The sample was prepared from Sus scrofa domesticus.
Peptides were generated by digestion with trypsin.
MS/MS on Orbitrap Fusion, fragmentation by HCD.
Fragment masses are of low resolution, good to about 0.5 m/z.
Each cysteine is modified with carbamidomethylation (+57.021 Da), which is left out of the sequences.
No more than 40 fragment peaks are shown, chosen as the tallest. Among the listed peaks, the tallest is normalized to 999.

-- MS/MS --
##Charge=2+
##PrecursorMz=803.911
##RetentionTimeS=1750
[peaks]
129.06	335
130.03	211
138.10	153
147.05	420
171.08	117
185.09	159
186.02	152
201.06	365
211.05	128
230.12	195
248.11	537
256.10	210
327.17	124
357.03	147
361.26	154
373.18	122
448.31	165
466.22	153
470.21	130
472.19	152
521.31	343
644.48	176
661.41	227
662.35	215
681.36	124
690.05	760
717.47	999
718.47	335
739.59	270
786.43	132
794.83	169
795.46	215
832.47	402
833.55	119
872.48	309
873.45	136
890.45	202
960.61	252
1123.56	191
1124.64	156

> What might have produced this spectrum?
EVGPTYKDPVCLTK (secure, 99%)

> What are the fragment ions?
y1-H2O 129.06
y1 147.05
a2 201.06
b2-H2O 211.05
y2-H2O 230.12
y2 248.11
y3 361.26
b5-H2O 466.22
y4 521.31
y11^2+ 661.41
y12^2+ 690.05
y6 717.47
y6 M+1 718.47
y13^2+ 739.59
precursor-H2O^2+ 794.83
y7 832.47
y7 M+1 833.55
b8-H2O 872.48
b8 890.45
y8 960.61
y9 1123.56
y9 M+1 1124.64

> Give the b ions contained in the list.
b8.

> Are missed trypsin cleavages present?
Number missed: 1, directly after K7.